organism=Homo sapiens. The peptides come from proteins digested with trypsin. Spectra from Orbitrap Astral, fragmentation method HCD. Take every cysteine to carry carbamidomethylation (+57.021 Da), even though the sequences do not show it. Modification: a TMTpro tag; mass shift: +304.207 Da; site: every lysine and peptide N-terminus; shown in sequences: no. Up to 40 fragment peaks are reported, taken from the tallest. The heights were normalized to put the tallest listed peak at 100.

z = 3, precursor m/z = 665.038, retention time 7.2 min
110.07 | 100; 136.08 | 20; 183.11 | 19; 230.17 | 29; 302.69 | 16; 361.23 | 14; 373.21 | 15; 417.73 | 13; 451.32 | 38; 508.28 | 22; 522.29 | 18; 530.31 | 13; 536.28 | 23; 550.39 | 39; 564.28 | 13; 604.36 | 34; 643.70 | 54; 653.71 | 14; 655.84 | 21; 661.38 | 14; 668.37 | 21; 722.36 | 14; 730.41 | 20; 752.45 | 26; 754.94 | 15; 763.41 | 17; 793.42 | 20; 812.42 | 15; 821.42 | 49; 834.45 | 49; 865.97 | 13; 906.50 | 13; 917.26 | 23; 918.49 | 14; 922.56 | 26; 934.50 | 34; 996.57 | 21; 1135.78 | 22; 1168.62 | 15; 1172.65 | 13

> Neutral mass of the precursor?
1992.092 Da, the result of (m/z minus 1.00728) times 3.

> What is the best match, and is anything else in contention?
{"DLAGCIHGLSN(deam)VK": "99%"}

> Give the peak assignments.
y1 451.32, y2 550.39, y4 752.45, y6 922.56, y7(2+) 530.31, b3 604.36, b4 661.38, b5 821.42, b6 934.50, b7(2+) 536.28, b11(2+) 722.36, b10-H2O(2+) 655.84, a6 906.50, immonium H 110.07